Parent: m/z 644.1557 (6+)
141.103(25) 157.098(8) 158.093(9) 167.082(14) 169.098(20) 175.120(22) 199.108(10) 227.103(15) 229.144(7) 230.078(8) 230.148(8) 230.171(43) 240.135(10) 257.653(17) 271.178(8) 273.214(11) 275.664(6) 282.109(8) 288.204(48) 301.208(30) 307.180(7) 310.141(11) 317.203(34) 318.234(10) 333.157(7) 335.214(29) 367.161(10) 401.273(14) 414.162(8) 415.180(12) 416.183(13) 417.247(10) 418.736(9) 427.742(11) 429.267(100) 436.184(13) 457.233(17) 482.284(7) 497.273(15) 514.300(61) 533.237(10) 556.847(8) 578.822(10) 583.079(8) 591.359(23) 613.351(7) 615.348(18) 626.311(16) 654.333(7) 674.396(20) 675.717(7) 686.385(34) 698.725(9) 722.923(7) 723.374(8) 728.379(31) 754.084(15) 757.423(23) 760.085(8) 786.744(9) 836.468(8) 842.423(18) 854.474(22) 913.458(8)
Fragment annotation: 141.10 int(AP-CO); 158.09 y1-NH3; 169.10 int(AP); 175.12 y1; 199.11 int(TP); 227.10 int(PE); 230.08 int(DN); 230.17 cleaved tag; 240.14 int(PAA); 257.65 y4²⁺; 271.18 y2-NH3; 273.21 a1; 288.20 y2; 301.21 b1; 310.14 int(PPD); 367.16 int(PPDG); 401.27 a2; 414.16 int(PSDN); 417.25 y3; 418.74 y8-H2O²⁺; 427.74 y8²⁺; 429.27 b2; 497.27 y4-NH3; 514.30 y4; 613.35 b4; 615.35 y5; 654.33 y13²⁺; 675.72 b13³⁺; 686.39 y6; 728.38 b5; 757.42 y7; 836.47 y8-H2O; 842.42 b6; 854.47 y8; 913.46 b7
Interpretation: [TMT6plex]-AQPSDNAPEK[TMT6plex]GNK[TMT6plex]S[Phospho]PS[Phospho]PPPDGSPAATPEIR, tentative, 55%; or [TMT6plex]-AQPSDNAPEK[TMT6plex]GNK[TMT6plex]SPS[Phospho]PPPDGS[Phospho]PAATPEIR, doubtful, 20%; or [TMT6plex]-AQPSDNAPEK[TMT6plex]GNK[TMT6plex]S[Phospho]PSPPPDGS[Phospho]PAATPEIR, doubtful, 20%
Taxon: Mus musculus | Precursor neutral mass: 3858.891 Da

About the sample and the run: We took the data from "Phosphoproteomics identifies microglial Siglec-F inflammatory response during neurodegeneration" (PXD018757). Source organism: Mus musculus. Sample details: method: TMT labelled, phosphopeptide enrichment, LC-MS/MS. The proteins underwent trypsin digestion. MS2 fragmentation method: HCD.